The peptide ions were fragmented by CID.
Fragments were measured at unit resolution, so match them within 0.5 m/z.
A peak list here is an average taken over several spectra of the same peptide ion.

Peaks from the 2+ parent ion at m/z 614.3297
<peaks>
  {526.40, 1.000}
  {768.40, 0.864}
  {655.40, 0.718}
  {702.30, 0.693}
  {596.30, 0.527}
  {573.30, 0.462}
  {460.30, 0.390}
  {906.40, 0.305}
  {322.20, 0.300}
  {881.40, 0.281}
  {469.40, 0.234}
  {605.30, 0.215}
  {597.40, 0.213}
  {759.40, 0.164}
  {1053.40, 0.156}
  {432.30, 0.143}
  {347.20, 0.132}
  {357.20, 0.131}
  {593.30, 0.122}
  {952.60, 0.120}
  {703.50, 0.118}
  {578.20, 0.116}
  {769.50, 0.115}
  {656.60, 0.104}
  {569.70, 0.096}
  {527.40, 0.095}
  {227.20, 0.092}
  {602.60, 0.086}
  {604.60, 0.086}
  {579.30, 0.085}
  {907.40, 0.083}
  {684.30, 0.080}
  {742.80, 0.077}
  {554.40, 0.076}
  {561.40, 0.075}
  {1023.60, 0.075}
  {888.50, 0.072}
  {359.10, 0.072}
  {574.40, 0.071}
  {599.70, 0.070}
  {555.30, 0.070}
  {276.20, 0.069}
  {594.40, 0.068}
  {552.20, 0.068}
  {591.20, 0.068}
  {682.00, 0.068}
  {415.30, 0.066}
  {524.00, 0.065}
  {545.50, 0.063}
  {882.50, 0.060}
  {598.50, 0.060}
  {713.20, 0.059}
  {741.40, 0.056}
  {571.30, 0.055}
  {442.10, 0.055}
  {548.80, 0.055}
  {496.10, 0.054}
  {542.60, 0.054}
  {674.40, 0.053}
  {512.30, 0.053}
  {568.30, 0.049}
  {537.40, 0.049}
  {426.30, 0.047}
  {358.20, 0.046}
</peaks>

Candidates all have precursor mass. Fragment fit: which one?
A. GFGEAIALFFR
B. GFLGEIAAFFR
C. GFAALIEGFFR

The peptide is GFAALIEGFFR (C). The b and y ions that match come to 7 for A, 7 for B and 17 for C.

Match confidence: very high
Fragment ions: 526.40 (y4) | 768.40 (y6) | 655.40 (y5) | 702.30 (b7) | 573.30 (b6) | 460.30 (b5) | 906.40 (b9) | 322.20 (y2) | 881.40 (y7) | 469.40 (y3) | 605.30 (precursor-H2O++) | 759.40 (b8) | 1053.40 (b10) | 432.30 (a5 or y7-H2O++) | 347.20 (b4) | 952.60 (y8) | 769.50 (y6 13C) | 656.60 (y5 13C) | 527.40 (y4 13C) | 907.40 (b9 13C) | 684.30 (b7-H2O) | 1023.60 (y9) | 888.50 (b9-H2O) | 574.40 (b6 13C) | 276.20 (b3) | 882.50 (y7 13C) | 741.40 (b8-H2O) | 442.10 (b5-H2O) | 674.40 (a7) | 512.30 (y9++)